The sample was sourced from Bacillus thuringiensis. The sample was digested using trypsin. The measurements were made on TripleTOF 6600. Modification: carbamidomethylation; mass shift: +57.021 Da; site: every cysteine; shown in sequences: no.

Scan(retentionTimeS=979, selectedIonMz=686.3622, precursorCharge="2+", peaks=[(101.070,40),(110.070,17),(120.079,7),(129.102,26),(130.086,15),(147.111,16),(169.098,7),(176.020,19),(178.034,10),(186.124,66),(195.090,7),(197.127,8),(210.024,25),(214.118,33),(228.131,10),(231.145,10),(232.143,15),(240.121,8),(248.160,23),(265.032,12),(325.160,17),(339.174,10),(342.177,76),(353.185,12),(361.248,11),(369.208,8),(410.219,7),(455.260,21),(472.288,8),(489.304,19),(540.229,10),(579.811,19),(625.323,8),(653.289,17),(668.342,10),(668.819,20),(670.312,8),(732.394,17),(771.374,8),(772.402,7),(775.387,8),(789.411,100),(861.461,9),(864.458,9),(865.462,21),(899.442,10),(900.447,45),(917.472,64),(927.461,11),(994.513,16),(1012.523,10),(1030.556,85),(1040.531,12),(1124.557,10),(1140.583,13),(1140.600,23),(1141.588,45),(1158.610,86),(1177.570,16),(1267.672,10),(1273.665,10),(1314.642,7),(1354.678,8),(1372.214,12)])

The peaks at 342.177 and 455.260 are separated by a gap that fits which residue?
Gap of 113.083 observed, consistent with residue mass 113.084 for leucine or isoleucine (L/I).

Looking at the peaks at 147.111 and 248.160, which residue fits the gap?
Subtraction gives 101.049, which matches the residue mass of threonine (T) (101.048).

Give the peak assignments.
[(789.411, "y7"), (1158.610, "y10"), (1030.556, "y9"), (342.177, "b3"), (186.124, "a2"), (917.472, "y8"), (900.447, "y8-NH3"), (1141.588, "y10-NH3"), (101.070, "immonium Q"), (214.118, "b2"), (129.102, "y1-H2O"), (248.160, "y2"), (1140.600, "y10-H2O"), (455.260, "b4"), (579.811, "y10++"), (489.304, "y4"), (732.394, "y6"), (147.111, "y1"), (130.086, "y1-NH3"), (361.248, "y3"), (899.442, "y8-H2O"), (1124.557, "b10")]

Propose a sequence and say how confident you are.
NVQLQGNEQITK
Chance of being right: 0.99

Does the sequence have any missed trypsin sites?
The peptide contains none.